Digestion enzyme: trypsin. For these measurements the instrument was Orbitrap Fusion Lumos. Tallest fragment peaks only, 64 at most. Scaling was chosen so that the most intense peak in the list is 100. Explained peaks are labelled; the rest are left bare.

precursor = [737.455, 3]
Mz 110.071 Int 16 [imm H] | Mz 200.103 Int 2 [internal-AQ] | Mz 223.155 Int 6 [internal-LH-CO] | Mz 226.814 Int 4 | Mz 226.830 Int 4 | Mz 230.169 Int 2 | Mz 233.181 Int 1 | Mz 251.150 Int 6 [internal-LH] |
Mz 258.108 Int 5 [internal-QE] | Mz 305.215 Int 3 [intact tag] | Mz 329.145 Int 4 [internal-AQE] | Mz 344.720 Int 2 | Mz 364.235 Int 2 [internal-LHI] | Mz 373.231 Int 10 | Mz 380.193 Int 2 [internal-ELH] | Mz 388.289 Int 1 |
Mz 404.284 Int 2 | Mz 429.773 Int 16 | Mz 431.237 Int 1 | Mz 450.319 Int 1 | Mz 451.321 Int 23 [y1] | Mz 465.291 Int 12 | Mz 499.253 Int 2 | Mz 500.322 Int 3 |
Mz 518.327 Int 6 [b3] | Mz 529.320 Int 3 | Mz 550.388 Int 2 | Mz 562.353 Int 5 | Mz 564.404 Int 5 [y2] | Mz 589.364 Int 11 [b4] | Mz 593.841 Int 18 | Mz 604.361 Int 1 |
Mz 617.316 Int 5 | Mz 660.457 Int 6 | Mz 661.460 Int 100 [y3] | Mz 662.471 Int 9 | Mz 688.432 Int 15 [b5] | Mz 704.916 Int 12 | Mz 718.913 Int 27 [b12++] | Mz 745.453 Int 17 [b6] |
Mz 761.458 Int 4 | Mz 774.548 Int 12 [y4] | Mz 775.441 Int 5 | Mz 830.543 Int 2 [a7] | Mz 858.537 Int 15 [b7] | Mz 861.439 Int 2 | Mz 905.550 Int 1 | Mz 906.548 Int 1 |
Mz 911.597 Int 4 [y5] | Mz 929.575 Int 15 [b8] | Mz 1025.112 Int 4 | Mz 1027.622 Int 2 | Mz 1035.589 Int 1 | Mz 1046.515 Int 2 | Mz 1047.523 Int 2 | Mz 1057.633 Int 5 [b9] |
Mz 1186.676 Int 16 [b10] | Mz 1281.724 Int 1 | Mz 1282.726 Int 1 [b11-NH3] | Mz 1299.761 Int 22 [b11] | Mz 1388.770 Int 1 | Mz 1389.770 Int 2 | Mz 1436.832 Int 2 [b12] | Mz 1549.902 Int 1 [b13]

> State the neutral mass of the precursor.
The expression (m/z − 1.00728) × 3 evaluates to 2209.343 Da.

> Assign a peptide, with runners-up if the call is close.
#1 (+304.21)-GGVAVGLAQELHIPIK(+304.21) | confident, 99%
Probable co-eluting peptide: (+304.21)-VSAVLMEQGQMIWQQR [z=3] - 431.237 [y3], 562.353 [b3], 617.316 [y4], 861.439 [y6], 905.550 [b6], 1046.515 [y8]